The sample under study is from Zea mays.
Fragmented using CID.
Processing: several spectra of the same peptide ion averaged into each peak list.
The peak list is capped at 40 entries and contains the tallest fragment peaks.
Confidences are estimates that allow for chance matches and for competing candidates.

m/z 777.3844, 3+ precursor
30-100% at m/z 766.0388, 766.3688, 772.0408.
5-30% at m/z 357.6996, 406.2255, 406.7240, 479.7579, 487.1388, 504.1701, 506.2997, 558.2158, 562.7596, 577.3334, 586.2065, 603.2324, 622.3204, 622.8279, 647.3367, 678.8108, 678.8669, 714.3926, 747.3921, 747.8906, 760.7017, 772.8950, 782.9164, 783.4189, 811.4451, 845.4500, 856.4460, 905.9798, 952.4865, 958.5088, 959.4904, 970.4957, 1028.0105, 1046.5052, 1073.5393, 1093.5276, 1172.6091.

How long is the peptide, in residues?
The peptide has 20 residues.

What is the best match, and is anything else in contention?
- QM(+15.99)DEVFAHLAVDFPHAAFLR (prob. 99%)

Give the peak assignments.
y4 at 506.2997 | y5 at 577.3334 | y6 at 714.3926 | y6 2+ at 357.6996 | y7 at 811.4451 | y7 2+ at 406.2255 | y8 at 958.5088 | y8 2+ at 479.7579 | y9 at 1073.5393 | y10 at 1172.6091 | y11 2+ at 622.3204 | y12 2+ at 678.8669 | y13 2+ at 747.3921 | y14 2+ at 782.9164 | y15 2+ at 856.4460 | y16 2+ at 905.9798 | y17 2+ at 970.4957 | y17 3+ at 647.3367 | y18 2+ at 1028.0105 | y11 2+ isotope at 622.8279 | y13 2+ isotope at 747.8906 | y14 2+ isotope at 783.4189